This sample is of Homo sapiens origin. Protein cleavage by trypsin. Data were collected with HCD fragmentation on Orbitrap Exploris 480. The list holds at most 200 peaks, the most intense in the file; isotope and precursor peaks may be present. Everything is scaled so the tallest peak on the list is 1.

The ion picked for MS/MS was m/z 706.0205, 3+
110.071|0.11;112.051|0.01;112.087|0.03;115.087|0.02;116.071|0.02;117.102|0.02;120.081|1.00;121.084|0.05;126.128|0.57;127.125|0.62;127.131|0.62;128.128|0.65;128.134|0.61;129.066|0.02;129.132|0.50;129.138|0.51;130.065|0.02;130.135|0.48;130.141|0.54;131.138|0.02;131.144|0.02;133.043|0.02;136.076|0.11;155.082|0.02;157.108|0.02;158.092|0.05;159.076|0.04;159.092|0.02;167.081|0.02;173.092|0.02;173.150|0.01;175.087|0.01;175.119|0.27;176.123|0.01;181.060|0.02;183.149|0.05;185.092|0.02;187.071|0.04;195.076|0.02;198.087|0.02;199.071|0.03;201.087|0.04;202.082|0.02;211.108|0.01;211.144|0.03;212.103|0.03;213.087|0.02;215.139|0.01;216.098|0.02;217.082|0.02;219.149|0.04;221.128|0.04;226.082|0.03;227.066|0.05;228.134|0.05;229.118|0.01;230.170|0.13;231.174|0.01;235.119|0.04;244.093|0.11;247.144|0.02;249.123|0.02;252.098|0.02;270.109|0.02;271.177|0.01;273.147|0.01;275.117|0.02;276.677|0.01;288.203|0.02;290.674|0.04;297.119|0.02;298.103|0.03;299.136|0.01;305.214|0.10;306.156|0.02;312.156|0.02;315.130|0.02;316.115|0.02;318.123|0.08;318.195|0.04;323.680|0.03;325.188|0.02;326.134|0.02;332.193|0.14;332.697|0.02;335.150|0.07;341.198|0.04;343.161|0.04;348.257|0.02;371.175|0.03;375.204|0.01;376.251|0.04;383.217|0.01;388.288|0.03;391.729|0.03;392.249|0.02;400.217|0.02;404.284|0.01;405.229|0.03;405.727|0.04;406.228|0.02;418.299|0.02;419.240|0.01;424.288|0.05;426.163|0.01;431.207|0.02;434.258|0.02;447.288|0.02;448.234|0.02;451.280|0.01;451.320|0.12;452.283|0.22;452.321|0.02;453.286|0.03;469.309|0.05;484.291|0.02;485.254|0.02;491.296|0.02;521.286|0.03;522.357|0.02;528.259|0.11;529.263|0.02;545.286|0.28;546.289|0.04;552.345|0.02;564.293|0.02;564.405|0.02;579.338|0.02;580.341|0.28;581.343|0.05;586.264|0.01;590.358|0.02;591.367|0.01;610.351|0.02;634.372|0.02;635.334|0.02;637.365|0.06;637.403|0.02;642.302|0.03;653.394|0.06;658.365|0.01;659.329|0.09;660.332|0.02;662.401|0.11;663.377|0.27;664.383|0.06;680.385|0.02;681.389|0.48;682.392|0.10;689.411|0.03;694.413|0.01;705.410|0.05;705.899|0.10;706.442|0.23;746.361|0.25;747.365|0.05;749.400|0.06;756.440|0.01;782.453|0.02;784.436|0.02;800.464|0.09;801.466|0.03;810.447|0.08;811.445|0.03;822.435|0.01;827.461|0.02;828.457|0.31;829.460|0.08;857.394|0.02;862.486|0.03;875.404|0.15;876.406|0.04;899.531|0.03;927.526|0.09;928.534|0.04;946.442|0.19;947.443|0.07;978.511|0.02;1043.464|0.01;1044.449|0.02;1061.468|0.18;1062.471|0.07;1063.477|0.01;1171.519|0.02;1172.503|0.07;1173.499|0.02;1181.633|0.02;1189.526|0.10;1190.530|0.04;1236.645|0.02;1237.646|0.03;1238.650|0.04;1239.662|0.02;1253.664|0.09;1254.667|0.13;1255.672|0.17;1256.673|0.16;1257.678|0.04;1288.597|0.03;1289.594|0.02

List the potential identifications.
(tmtpro)-FQTFVQDAESNPLC(cam)R (99%)

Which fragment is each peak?
imm R-NH3 at 112.087, imm F at 120.081, imm F 13C at 121.084, reporter at 126.128, reporter at 127.125, reporter at 127.131, reporter at 128.128, reporter at 128.134, reporter at 129.132, reporter at 129.138, reporter at 130.135, reporter at 130.141, reporter at 131.138, reporter at 131.144, imm C(cam) at 133.043, y(1)-H2O at 157.108, y(1)-NH3 at 158.092, internal DA-CO at 159.076, internal AE-CO at 173.092, y(1) at 175.119, y(1) 13C at 176.123, internal PL-CO at 183.149, internal DA at 187.071, internal ES-H2O at 199.071, internal AE at 201.087, internal SN at 202.082, internal PL at 211.144, internal NP at 212.103, internal QD-CO at 216.098, internal ES at 217.082, internal FV-CO at 219.149, internal TF-CO at 221.128, internal VQ at 228.134, internal QD at 244.093, internal FV at 247.144, internal TF at 249.123, y(4)++ at 273.147, internal DAE-H2O at 298.103, internal SNP at 299.136, tag ion at 305.214, internal QDA at 315.130, internal DAE at 316.115, y(2)-NH3 at 318.123, internal NPL at 325.188, y(2) at 335.150, internal VQD at 343.161, internal PLC(cam) at 371.175, internal FVQ at 375.204, a(1) at 424.288, y(3)-NH3 at 431.207, y(3) at 448.234, b(1) at 452.283, b(1) 13C at 453.286, y(4)-NH3 at 528.259, y(4)-NH3 13C at 529.263, y(4) at 545.286, y(4) 13C at 546.289, a(2) at 552.345, b(2) at 580.341, b(2) 13C at 581.343, y(10)-H2O++ at 586.264, y(5)-NH3 at 642.302, a(3) at 653.394, y(5) at 659.329, y(5) 13C at 660.332, b(3)-H2O at 663.377, b(3)-H2O 13C at 664.383, b(3) at 681.389, b(3) 13C at 682.392, y(6) at 746.361, y(6) 13C at 747.365, a(4) at 800.464, a(4) 13C at 801.466, b(4)-H2O at 810.447, b(4)-H2O 13C at 811.445, b(4) at 828.457, b(4) 13C at 829.460, y(7)-H2O at 857.394, y(7) at 875.404, y(7) 13C at 876.406, a(5) at 899.531, b(5) at 927.526, b(5) 13C at 928.534, y(8) at 946.442, y(8) 13C at 947.443, y(9)-H2O at 1043.464, y(9)-NH3 at 1044.449, y(9) at 1061.468, y(9) 13C at 1062.471, y(9) 13C2 at 1063.477, y(10)-H2O at 1171.519, y(10)-NH3 at 1172.503, y(10)-NH3 13C at 1173.499, y(10) at 1189.526, y(10) 13C at 1190.530, y(11) at 1288.597, y(11) 13C at 1289.594